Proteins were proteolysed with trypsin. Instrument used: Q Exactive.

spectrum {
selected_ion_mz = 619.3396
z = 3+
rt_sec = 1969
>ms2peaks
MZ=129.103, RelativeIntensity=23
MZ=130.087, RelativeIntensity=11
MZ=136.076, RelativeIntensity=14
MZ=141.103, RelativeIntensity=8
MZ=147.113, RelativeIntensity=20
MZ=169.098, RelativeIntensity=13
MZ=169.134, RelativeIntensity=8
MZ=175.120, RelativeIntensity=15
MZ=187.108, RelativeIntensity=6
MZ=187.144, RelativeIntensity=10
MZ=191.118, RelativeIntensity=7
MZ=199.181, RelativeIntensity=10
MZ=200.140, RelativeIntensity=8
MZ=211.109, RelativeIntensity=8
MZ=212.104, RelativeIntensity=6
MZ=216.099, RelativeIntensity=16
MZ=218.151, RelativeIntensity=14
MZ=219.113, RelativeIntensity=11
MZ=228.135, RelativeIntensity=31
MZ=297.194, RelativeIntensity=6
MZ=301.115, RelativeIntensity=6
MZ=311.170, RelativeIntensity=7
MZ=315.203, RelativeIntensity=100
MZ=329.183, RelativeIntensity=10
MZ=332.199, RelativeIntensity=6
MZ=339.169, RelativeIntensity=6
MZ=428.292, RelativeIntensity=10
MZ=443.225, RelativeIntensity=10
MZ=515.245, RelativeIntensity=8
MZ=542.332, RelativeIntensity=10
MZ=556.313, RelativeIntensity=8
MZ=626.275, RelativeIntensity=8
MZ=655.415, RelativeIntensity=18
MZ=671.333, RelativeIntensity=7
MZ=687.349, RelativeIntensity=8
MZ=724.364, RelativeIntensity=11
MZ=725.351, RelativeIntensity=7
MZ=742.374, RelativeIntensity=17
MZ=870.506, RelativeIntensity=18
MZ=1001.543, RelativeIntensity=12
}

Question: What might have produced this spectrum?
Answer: VQTLDNALMSQLNIPAK
How sure: confident, 99%

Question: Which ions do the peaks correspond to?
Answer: 129.103 (y1-H2O+), 130.087 (y1-NH3+), 141.103 (int. PA-CO), 147.113 (y1+), 169.098 (int. PA), 200.140 (a2+), 211.109 (b2-NH3+), 216.099 (int. SQ), 218.151 (y2+), 228.135 (b2+), 297.194 (y3-H2O+), 301.115 (int. DNA), 311.170 (b3-H2O+), 315.203 (y3+), 329.183 (b3+), 428.292 (y4+), 443.225 (int. SQLN), 542.332 (y5+), 655.415 (y6+), 671.333 (b6+), 724.364 (b7-H2O+), 725.351 (b7-NH3+), 742.374 (b7+), 870.506 (y8+), 1001.543 (y9+)

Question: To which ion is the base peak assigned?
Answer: m/z 315.203 is labelled y3+, which refers to the last 3 residues (PAK), charge 1+.